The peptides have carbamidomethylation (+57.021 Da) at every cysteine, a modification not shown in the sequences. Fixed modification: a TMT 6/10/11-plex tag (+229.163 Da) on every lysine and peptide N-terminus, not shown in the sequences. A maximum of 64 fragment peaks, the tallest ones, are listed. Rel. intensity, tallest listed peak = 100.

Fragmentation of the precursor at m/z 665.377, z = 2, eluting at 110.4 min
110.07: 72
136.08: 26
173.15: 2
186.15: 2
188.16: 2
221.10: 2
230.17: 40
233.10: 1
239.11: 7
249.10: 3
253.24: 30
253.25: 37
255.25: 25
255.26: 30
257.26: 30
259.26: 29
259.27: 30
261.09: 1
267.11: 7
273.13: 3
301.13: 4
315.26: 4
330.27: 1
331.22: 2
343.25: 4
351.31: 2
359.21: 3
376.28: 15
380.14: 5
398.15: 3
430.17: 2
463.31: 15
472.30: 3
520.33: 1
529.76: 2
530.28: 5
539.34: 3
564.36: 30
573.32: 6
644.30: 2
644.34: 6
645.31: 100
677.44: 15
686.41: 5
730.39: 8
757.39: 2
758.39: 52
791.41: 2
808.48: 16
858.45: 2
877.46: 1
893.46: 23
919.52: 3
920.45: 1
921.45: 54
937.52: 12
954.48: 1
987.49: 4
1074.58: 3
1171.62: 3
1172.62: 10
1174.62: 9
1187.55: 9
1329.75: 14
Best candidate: IEGDFYK [0.90]
Modifications: only the fixed ones
Molecular formula: C57[13C]8H98N10[15N]2O17
Intensity explained: 15%
Neutral mass: 1328.739 Da
Stretches of unproven order: G3-D4
What each peak is: {"230.17": "tag ion", "136.08": "imm Y", "376.28": "y1", "1329.75": "parent", "644.34": "b4", "686.41": "y3", "315.26": "a1", "343.25": "b1", "987.49": "y6", "539.34": "y2", "472.30": "b2", "791.41": "b5", "858.45": "y5", "954.48": "b6"}
Likely co-fragmented peptide: EGNDLYHEMITSK, 3+, precursor 665.68. Ions: y2 463.31, b3 530.28, y3 564.36, b4 645.31, y4 677.44, b5 758.39, y5 808.48, b6 921.45, y6 937.52, y7 1074.58, b8 1187.55

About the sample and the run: Species of origin: Mytilus galloprovincialis. Protein extraction, acetone precipitation, TCEP reduction, iodoacetamide alkylation, trypsin digestion, TMT10plex labelling, multiplexing and pre-fractionation into 8 fractions; LC-ESI-MS/MS on an LTQ Orbitrap Elite. Sample conditions: material: oocytes; multiplexed conditions: seawater control, DMSO 1.5 M, ethylene glycol 1.5 M, each cryoprotectant with flash freezing or monitored slow freezing; fraction: 4. Protease used: trypsin. Analysis was carried out on LTQ Orbitrap Elite.